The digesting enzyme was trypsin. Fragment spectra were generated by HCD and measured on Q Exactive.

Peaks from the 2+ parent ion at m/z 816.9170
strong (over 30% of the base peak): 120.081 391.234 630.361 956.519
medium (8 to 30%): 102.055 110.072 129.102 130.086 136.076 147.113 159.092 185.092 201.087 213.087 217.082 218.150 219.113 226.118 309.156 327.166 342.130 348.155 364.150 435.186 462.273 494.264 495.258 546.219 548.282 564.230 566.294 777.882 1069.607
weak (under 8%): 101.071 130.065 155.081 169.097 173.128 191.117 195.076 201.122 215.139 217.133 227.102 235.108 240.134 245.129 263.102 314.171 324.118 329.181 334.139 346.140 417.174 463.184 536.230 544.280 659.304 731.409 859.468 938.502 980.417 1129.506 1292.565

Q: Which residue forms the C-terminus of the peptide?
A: Lysine, symbol K.

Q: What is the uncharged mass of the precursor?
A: Neutral mass = 2 × (m/z − 1.00728) = 1631.819 Da.

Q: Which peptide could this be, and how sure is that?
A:
  TDFAELPGATPAAPFK | near certain

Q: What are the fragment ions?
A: 102.055 is immonium E; 120.081 is immonium F; 129.102 is y1-H2O; 130.086 is y1-NH3; 147.113 is y1; 155.081 is internal PG; 169.097 is internal PA; 191.117 is internal FA-CO; 201.087 is internal AE; 217.082 is b2; 217.133 is internal PF-CO; 219.113 is internal FA; 226.118 is internal PGA; 235.108 is internal DF-CO; 240.134 is internal PAA; 245.129 is internal PF; 263.102 is internal DF; 314.171 is internal AEL; 327.166 is internal PGAT; 334.139 is internal DFA; 346.140 is b3-H2O; 348.155 is internal FAE; 364.150 is b3; 391.234 is y3; 417.174 is b4-H2O; 435.186 is b4; 462.273 is y4; 463.184 is internal DFAE; 495.258 is internal PGATPA; 546.219 is b5-H2O; 564.230 is b5; 630.361 is y6; 659.304 is b6-H2O; 731.409 is y7; 859.468 is y9; 938.502 is y10-H2O; 956.519 is y10; 1069.607 is y11